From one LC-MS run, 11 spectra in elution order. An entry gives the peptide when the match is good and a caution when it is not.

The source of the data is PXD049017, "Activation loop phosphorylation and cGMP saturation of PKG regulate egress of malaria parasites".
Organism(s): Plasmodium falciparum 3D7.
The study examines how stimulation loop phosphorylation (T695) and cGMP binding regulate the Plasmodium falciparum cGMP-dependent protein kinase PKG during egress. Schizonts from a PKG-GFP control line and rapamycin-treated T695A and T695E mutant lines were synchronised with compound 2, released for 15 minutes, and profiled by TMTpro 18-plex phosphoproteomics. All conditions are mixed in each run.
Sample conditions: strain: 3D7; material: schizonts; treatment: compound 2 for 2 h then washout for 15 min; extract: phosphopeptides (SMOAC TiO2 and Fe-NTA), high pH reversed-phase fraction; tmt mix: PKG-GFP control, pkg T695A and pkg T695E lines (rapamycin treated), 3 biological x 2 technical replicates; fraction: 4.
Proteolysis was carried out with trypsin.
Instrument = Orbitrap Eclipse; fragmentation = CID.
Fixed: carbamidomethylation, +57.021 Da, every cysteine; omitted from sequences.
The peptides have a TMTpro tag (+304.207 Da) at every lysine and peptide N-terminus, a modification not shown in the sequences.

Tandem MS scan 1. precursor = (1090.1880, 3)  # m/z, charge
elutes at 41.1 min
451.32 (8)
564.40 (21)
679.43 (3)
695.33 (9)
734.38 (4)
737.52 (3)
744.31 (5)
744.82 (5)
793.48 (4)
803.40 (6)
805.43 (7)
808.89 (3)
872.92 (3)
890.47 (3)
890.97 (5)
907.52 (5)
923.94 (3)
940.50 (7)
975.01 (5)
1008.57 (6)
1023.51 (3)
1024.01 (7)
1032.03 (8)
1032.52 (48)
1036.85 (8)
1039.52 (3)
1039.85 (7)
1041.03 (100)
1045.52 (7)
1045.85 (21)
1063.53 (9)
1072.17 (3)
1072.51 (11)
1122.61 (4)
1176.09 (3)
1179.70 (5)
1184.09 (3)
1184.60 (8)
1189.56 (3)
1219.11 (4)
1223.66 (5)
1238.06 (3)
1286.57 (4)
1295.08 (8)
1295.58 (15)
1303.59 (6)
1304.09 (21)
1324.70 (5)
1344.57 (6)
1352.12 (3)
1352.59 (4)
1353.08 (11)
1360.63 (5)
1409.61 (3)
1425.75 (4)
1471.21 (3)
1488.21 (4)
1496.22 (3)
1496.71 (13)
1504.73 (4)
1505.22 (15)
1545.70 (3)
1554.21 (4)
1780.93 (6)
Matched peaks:
451.32 → y1 +K
564.40 → y2 +L
679.43 → y3 +D
793.48 → y4 +N
907.52 → y5 +N
1008.57 → y6 +T
1122.61 → y7 +N
1223.66 → y8 +T
1324.70 → y9 +T
1425.75 → y10 +T
1780.93 → y13 +INQ
890.97 → y13++
1184.09 → y18++
734.38 → b4
744.31 → b10++
1352.59 → b21++
803.40 → b5-H3PO4
695.33 → b10-H3PO4++
808.89 → b12-H3PO4++
872.92 → b13-H3PO4++
1303.59 → b21-H3PO4++
744.82 → b10++ isotope
1184.60 → y18++ isotope
1304.09 → b21-H3PO4++ isotope
Matches:
* NNSNS(ph)NNRSDINQTTTNTNNDLK with an M+1 precursor	85%
* NNSNSNNRS(ph)DINQTTTNTNNDLK with an M+1 precursor	10%
The doubt is over which residue is modified.
Molecular formula: C114[13C]14H214N39[15N]4O54P
Bonds covered: 13 of 22
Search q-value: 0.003
Source protein: Pre-mRNA polyadenylation factor Fip1 domain-containing protein (PF3D7_0933900, Q8I2H9)
Taxon: Plasmodium falciparum
Stretches of unproven order: N1-N4, N6-D10, I11-Q13

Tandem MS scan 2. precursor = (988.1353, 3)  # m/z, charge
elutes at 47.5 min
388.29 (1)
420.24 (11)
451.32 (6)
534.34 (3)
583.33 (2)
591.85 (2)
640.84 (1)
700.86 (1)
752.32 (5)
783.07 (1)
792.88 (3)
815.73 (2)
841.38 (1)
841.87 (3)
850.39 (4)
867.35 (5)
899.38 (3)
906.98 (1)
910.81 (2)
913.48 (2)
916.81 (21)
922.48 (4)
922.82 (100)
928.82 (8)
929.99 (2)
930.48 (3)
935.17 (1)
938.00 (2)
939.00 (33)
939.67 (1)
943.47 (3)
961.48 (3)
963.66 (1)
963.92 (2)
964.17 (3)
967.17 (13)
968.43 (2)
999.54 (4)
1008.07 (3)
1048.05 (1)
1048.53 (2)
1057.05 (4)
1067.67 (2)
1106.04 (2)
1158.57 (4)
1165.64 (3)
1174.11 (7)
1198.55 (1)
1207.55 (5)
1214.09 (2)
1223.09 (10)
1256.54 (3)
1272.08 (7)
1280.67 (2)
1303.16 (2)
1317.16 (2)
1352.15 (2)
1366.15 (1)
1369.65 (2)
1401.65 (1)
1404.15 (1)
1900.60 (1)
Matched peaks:
451.32 → y1 +K
1165.64 → y4 +S(ph)KD
583.33 → y4++
1280.67 → y5 +D
640.84 → y5++
1048.53 → y9++
1106.04 → y10++ +D
1272.08 → y13++ +GCD
420.24 → b1 +N(deam)
752.32 → b4 +GCD
867.35 → b5 +D
841.87 → b9++
899.38 → b10++ +D
1256.54 → b13++ +S(ph)KD
1067.67 → y4-H3PO4
534.34 → y4-H3PO4++
591.85 → y5-H3PO4++
999.54 → y9-H3PO4++
1057.05 → y10-H3PO4++
1223.09 → y13-H3PO4++
792.88 → b9-H3PO4++
850.39 → b10-H3PO4++
1207.55 → b13-H3PO4++
Matches:
* N(deam)GCDDT(ph)KSDDS(ph)KDK	85%
* something else	15%
Molecular formula: C91[13C]28H198N22[15N]8O49P2S
Bonds covered: 6 of 13
Source protein: Pre-mRNA-processing factor 6, putative (PF3D7_1110200, Q8IIR0)
Taxon: Plasmodium falciparum
Stretches of unproven order: G2-D4, T6-D9, S11-D13

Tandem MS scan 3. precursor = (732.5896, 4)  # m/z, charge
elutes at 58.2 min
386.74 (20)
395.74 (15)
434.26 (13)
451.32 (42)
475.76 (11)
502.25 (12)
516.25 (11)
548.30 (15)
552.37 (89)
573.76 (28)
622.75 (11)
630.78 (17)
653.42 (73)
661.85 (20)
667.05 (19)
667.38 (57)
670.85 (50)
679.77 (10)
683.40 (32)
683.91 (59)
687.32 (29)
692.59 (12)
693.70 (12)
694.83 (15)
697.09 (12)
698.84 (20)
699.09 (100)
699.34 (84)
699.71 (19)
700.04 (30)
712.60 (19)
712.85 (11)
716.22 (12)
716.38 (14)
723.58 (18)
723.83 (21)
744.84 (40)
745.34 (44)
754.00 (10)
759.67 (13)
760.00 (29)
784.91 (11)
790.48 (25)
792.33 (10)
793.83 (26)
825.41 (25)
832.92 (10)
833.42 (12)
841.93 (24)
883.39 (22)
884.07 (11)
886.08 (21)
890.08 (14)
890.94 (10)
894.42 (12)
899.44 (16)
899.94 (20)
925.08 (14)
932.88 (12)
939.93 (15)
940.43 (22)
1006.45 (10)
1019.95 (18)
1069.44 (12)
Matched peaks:
451.32 → y1 +K
552.37 → y2 +T
653.42 → y3 +T
790.48 → y4 +H
395.74 → y4++
475.76 → y5++ +C
670.85 → y8++ +YNL
784.91 → y10++ +ID
841.93 → y11++ +N
899.44 → y12++ +D
434.26 → b1 +E
548.30 → b2 +N
825.41 → b4 +YN
622.75 → b7++ +S(ph)HD
679.77 → b8++ +N
793.83 → b10++ +ID
792.33 → b16+++
386.74 → y4-H2O++
661.85 → y8-H2O++
832.92 → y11-H2O++
890.94 → y12-NH3++
894.42 → b5-H3PO4
516.25 → b6-H3PO4++
573.76 → b7-H3PO4++
630.78 → b8-H3PO4++
687.32 → b9-H3PO4++
744.84 → b10-H3PO4++
883.39 → b12-H3PO4++
939.93 → b13-H3PO4++
1019.95 → b14-H3PO4++
745.34 → b10-H3PO4++ isotope
833.42 → y11-H2O++ isotope
899.94 → y12++ isotope
940.43 → b13-H3PO4++ isotope
Matches:
* ENYNS(ph)HDNIDYNLCHTTK with an M+1 precursor	99%
Molecular formula: C109[13C]14H187N30[15N]4O44PS
Bonds covered: 12 of 17
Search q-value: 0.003
Source protein: Putative tRNA (cytidine(32)/guanosine(34)-2'-O)-methyltransferase (PF3D7_0908600, Q8I365)
Taxon: Plasmodium falciparum
Stretches of unproven order: Y3-N4, S5-H6, I9-D10, Y11-L13

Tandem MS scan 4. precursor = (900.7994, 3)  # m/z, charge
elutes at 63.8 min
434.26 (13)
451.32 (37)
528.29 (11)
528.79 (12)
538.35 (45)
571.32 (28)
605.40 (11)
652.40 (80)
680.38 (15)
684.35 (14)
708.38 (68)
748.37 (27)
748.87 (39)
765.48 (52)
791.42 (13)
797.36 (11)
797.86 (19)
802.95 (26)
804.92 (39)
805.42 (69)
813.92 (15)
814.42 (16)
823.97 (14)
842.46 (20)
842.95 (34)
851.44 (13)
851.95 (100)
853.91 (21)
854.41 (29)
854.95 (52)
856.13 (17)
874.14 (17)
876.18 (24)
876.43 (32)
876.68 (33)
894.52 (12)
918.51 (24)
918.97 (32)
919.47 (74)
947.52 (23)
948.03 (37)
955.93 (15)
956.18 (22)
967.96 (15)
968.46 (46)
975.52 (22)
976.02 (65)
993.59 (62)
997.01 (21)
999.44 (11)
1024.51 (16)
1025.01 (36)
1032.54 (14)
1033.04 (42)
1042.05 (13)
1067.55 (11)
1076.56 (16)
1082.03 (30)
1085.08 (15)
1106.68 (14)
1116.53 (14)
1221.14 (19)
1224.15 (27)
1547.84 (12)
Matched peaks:
451.32 → y1 +K
538.35 → y2 +S
652.40 → y3 +N
765.48 → y4 +L
894.52 → y5 +E
993.59 → y6 +V
1106.68 → y7 +I
434.26 → b1 +E
571.32 → b2 +H
708.38 → b3 +H
918.51 → b5 +PI
528.29 → b6++ +H
797.36 → b10++
853.91 → b11++ +I
967.96 → b13++ +VE
1024.51 → b14++ +L
842.46 → y12-H3PO4++
947.52 → y14-H3PO4++
684.35 → b9-H3PO4++
748.37 → b10-H3PO4++
804.92 → b11-H3PO4++
918.97 → b13-H3PO4++
975.52 → b14-H3PO4++
1032.54 → b15-H3PO4++
1116.53 → b16-NH3++
680.38 → a3
528.79 → b6++ isotope
748.87 → b10-H3PO4++ isotope
797.86 → b10++ isotope
805.42 → b11-H3PO4++ isotope
842.95 → y12-H3PO4++ isotope
854.41 → b11++ isotope
919.47 → b13-H3PO4++ isotope
948.03 → y14-H3PO4++ isotope
968.46 → b13++ isotope
976.02 → b14-H3PO4++ isotope
1025.01 → b14++ isotope
1033.04 → b15-H3PO4++ isotope
Matches:
* EHHPIHS(ph)NEQIVELNSK with an M+1 precursor	99%
Molecular formula: C102[13C]14H186N29[15N]4O38P
Bonds covered: 12 of 16
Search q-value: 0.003
Source protein: Uncharacterized protein (PF3D7_1313800, C0H5B3)
Taxon: Plasmodium falciparum
Stretches of unproven order: P4-I5, S7-Q10

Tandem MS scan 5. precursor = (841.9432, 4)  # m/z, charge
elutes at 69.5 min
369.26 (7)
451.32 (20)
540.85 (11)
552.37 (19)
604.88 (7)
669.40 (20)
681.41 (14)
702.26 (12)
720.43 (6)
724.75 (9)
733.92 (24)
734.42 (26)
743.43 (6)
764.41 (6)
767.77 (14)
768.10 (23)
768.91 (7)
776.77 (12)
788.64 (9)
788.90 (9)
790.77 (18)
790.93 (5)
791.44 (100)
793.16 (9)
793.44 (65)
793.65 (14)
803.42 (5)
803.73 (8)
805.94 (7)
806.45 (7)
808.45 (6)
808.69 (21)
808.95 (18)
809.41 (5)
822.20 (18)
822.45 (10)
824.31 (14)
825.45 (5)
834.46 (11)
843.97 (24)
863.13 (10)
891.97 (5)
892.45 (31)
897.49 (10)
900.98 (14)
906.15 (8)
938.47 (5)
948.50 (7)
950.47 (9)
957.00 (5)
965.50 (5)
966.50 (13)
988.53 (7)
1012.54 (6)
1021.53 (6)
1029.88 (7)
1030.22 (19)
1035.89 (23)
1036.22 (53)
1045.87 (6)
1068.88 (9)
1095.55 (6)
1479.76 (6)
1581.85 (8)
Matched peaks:
451.32 → y1 +K
552.37 → y2 +T
681.41 → y3 +E
897.49 → y5 +SE
892.45 → y10++
369.26 → b1++ +K
540.85 → b4++ +LTE
604.88 → b5++ +Q
669.40 → b6++ +E
733.92 → b7++ +E
1581.85 → b8 +N(deam)
791.44 → b8++
938.47 → b16+++
966.50 → y6-H2O
1095.55 → y7-H2O
900.98 → y11-H3PO4++
965.50 → y12-H3PO4++
734.42 → b7++ isotope
Matches:
* KLTEQEEN(deam)GT(ph)KESSEETK	90%
Molecular formula: C115[13C]28H239N26[15N]8O54P
Bonds covered: 10 of 17
Stretches of unproven order: L2-E4, G9-S13, S14-E15

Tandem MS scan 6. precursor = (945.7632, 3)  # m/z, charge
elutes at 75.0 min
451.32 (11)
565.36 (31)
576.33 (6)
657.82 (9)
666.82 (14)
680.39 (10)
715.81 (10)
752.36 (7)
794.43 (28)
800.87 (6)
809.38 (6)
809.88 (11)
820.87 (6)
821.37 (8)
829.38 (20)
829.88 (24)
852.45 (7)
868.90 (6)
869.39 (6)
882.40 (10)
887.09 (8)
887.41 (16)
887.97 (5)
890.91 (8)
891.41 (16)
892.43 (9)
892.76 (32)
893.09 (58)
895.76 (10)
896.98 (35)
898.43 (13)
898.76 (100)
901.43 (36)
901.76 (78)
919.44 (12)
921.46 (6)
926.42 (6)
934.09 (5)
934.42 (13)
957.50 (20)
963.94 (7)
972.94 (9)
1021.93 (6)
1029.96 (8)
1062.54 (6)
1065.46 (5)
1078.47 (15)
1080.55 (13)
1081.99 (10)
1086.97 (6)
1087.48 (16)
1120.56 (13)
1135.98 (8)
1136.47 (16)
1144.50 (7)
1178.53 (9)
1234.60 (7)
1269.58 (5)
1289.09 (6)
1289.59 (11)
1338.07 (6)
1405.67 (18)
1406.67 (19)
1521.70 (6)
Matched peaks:
451.32 → y1 +K
565.36 → y2 +N
680.39 → y3 +D
794.43 → y4 +N
957.50 → y5 +Y
1120.56 → y6 +Y
1234.60 → y7 +N
1405.67 → y9 +GN
829.38 → y11++ +HN(deam)
821.37 → b4
1178.53 → b7 +ELD
715.81 → b9++ +HN(deam)
820.87 → y11-NH3++
576.33 → b3-H3PO4
852.45 → b5-H3PO4
1080.55 → b7-H3PO4
666.82 → b9-H3PO4++
752.36 → b11-H3PO4++
809.38 → b12-H3PO4++
890.91 → b13-H3PO4++
1086.97 → b16-H3PO4++
829.88 → y11++ isotope
891.41 → b13-H3PO4++ isotope
1406.67 → y9 isotope
Matches:
* TT(ph)SFELDHN(deam)GNNYYNDNK	90%
Molecular formula: C107[13C]14H178N27[15N]4O45P
Bonds covered: 10 of 17
Source protein: Uncharacterized protein (PF3D7_0714200, Q8IBV5)
Taxon: Plasmodium falciparum
Stretches of unproven order: T1-F4, E5-D7, H8-N9, G10-N11

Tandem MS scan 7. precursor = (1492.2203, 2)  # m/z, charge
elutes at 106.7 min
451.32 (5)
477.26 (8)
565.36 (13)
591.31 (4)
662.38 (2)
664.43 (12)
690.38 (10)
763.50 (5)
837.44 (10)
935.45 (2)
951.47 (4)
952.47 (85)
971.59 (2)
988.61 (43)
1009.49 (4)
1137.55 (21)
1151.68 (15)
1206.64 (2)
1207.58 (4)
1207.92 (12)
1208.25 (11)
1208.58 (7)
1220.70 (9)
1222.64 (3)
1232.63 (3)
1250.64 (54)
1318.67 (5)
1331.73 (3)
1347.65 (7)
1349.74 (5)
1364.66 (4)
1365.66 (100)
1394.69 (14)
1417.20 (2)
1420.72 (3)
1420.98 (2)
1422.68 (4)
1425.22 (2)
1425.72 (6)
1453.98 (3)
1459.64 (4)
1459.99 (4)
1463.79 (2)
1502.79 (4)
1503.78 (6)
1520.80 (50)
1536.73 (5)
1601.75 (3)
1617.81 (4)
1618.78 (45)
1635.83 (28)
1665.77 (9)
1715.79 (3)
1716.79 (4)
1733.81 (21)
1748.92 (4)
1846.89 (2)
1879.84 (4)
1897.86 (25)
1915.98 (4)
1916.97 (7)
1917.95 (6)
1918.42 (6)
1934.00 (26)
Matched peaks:
451.32 → y1 +K
565.36 → y2 +N
664.43 → y3 +V
763.50 → y4 +V
988.61 → y6 +PQ
1151.68 → y7 +Y
1318.67 → y8 +S(ph)
1618.78 → y11 +GNE
1733.81 → y12 +N(deam)
1846.89 → y13 +I
477.26 → b2 +GD
591.31 → b3 +N
690.38 → b4 +V
837.44 → b5 +F
952.47 → b6 +D
1009.49 → b7 +G
1137.55 → b8 +Q
1250.64 → b9 +I
1365.66 → b10 +N(deam)
1422.68 → b11 +G
1536.73 → b12 +N
1665.77 → b13 +E
971.59 → y6-NH3
1220.70 → y8-H3PO4
1349.74 → y9-H3PO4
1463.79 → y10-H3PO4
1520.80 → y11-H3PO4
1601.75 → y11-NH3
1635.83 → y12-H3PO4
1715.79 → y12-H2O
1716.79 → y12-NH3
1748.92 → y13-H3PO4
1934.00 → y15-H3PO4
935.45 → b6-NH3
1232.63 → b9-H2O
1347.65 → b10-H2O
1897.86 → b15-H3PO4
662.38 → a4
1222.64 → a9
1394.69 → a11
Matches:
* GDNVFDGQIN(deam)GNES(ph)YPQVVNK	90%
Molecular formula: C114[13C]14H198N29[15N]4O46P
Bonds covered: 18 of 20
Source protein: Inner membrane complex protein 1g, putative (PF3D7_0525800, Q8I3K7)
Taxon: Plasmodium falciparum
Stretches of unproven order: G1-D2, P16-Q17

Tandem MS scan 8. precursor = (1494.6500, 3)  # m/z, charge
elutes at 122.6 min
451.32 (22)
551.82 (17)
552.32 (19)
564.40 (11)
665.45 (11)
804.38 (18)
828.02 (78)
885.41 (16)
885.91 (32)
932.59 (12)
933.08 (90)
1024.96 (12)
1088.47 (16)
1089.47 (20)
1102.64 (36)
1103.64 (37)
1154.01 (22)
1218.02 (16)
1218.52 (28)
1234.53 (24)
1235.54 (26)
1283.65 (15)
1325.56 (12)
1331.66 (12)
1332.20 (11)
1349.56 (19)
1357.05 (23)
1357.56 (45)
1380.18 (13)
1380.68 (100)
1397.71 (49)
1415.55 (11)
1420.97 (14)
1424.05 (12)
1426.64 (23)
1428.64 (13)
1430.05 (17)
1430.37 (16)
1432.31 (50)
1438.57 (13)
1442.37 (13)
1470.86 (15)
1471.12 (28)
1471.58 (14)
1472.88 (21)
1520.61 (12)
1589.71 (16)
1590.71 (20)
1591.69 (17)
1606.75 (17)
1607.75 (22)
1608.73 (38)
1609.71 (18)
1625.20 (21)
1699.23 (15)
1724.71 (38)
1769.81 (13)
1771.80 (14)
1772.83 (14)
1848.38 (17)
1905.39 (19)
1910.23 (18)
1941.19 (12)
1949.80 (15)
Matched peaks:
451.32 → y1 +K
564.40 → y2 +I
665.45 → y3 +T
1102.64 → y7
551.82 → y7++
1283.65 → y8 +T(ph)
1606.75 → y10 +YC
1769.81 → y11 +Y
885.41 → y11++
1234.53 → b7
1349.56 → b8 +N(deam)
1590.71 → b10 +IQ
1949.80 → b13 +DDE
1426.64 → y9-NH3
1589.71 → y10-NH3
552.32 → y7++ isotope
885.91 → y11++ isotope
1103.64 → y7 isotope
1235.54 → b7 isotope
1607.75 → y10 isotope
Matches:
* NM(ox)DQDYFN(deam)IQDDEVEEENYYYCT(ph)PPNETIK	80%
* something else	20%

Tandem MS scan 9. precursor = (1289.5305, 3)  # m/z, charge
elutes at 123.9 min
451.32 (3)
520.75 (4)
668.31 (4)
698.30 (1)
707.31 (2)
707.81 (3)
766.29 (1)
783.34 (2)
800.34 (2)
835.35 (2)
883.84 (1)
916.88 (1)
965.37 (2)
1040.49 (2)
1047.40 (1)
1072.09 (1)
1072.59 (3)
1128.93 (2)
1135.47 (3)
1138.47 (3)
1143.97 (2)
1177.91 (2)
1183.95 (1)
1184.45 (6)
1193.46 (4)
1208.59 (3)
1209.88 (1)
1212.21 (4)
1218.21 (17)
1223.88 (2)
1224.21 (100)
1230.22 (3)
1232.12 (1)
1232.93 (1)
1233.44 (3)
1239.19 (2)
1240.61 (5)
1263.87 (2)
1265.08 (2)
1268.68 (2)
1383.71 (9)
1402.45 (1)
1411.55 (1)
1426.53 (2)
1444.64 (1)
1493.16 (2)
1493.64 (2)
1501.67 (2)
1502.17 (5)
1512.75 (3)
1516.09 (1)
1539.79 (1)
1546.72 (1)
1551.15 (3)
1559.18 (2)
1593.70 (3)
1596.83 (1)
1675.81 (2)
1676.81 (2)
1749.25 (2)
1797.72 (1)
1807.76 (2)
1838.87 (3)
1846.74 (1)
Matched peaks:
766.29 → y5
1138.47 → y8 +TRD
1268.68 → b9
1383.71 → b10 +D
1512.75 → b11 +E
1675.81 → b12 +Y
1838.87 → b13 +Y
668.31 → y5-H3PO4
783.34 → y6-H3PO4
1040.49 → y8-H3PO4
520.75 → y8-H3PO4++
707.31 → y11-H3PO4++
800.34 → y13-H3PO4++
883.84 → y14-H3PO4++
965.37 → y15-H3PO4++
1232.93 → y18-H2O++
1501.67 → b23-H3PO4++
707.81 → y11-H3PO4++ isotope
1233.44 → y18-H2O++ isotope
1502.17 → b23-H3PO4++ isotope
1676.81 → b12 isotope
Matches:
* SLSSTFNNIDEYYYS(ph)ADEEDTRDNS(ph)FYR with an M+1 precursor	90%
Molecular formula: C155[13C]7H232N38[15N]2O66P2
Bonds covered: 7 of 27
Source protein: choline-phosphate cytidylyltransferase (PF3D7_1316600, Q8IEE9)
Taxon: Plasmodium falciparum
Stretches of unproven order: S1-I9, Y14-D20, T21-D23, N24-R28

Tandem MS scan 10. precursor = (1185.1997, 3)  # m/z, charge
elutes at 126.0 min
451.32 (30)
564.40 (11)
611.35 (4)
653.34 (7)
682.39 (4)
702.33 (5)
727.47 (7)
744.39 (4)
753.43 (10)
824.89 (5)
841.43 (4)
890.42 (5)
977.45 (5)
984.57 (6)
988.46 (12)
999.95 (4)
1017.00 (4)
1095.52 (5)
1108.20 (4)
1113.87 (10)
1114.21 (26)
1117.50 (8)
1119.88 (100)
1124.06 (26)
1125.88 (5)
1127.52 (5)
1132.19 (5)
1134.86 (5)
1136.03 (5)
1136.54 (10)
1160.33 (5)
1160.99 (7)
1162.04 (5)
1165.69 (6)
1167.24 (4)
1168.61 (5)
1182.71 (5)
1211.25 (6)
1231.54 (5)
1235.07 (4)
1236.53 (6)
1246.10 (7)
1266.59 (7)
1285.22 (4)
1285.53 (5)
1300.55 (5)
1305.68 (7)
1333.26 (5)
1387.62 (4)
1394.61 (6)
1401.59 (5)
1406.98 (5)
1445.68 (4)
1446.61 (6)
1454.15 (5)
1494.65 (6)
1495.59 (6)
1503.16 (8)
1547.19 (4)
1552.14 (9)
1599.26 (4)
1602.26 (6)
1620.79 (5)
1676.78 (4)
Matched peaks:
451.32 → y1 +K
564.40 → y2 +I
727.47 → y3 +Y
984.57 → y5 +QE
1266.59 → y7 +S(ph)D
702.33 → y8++ +H
890.42 → y11++ +NYV
744.39 → b3 +YFE
988.46 → b5 +ED
1117.50 → b6 +E
1231.54 → b7 +N
1394.61 → b8 +Y
1168.61 → y7-H3PO4
1305.68 → y8-H3PO4
653.34 → y8-H3PO4++
841.43 → y11-H3PO4++
Matches:
* YFEEDENYS(ph)LVNYVHS(ph)DQEYIK with an M+1 precursor	85%
* YFEEDENYS(ph)LVN(deam)YVHS(ph)DQEYIK	10%
Either deamidation, or the instrument picked a heavier isotope.
Molecular formula: C142[13C]14H226N30[15N]4O56P2
Bonds covered: 12 of 21
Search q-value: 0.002
Source protein: ES2 protein, putative (PF3D7_1110900, Q8IIQ3)
Taxon: Plasmodium falciparum
Stretches of unproven order: Y1-E3, E4-D5, S9-V11, N12-V14, S16-D17, Q18-E19

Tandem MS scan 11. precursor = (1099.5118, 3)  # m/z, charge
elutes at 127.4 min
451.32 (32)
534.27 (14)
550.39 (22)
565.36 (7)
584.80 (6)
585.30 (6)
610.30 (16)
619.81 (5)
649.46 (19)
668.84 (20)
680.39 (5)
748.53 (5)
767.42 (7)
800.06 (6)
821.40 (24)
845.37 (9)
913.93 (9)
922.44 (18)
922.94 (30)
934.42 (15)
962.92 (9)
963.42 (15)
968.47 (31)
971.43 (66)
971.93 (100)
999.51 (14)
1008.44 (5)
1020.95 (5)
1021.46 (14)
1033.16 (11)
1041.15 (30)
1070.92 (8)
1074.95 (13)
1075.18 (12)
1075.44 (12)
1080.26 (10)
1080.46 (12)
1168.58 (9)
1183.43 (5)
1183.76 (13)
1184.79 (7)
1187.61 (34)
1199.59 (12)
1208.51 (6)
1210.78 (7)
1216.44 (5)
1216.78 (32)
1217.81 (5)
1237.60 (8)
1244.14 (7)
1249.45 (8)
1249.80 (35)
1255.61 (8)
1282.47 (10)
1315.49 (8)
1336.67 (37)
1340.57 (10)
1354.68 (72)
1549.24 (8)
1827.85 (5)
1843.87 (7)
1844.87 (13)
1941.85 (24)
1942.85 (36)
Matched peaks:
451.32 → y1 +K
565.36 → y2 +N
680.39 → y3 +D
767.42 → y4 +S
934.42 → y5 +S(ph)
1340.57 → y8 +NEY
1941.85 → y13
971.43 → y13++
1020.95 → y14++ +V
821.40 → b5
968.47 → b6 +F
1168.58 → b8 +VT
1255.61 → b9 +S
1354.68 → b10 +V
999.51 → y6-H3PO4
1080.46 → y6-NH3
1208.51 → y7-H2O
1843.87 → y13-H3PO4
922.44 → y13-H3PO4++
962.92 → y13-NH3++
1237.60 → b9-H2O
1336.67 → b10-H2O
922.94 → y13-H3PO4++ isotope
963.42 → y13-NH3++ isotope
971.93 → y13++ isotope
1021.46 → y14++ isotope
1844.87 → y13-H3PO4 isotope
1942.85 → y13 isotope
Matches:
* NADTDFVTSVPLDEFNEYS(ph)SDNK with an M+1 precursor	95%
Molecular formula: C128[13C]14H214N29[15N]4O54P
Bonds covered: 11 of 22
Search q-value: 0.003
Source protein: Regulator of chromosome condensation, putative (PF3D7_0418600, Q8I1Q1)
Taxon: Plasmodium falciparum
Stretches of unproven order: N1-D5, V7-T8, P11-F15, N16-Y18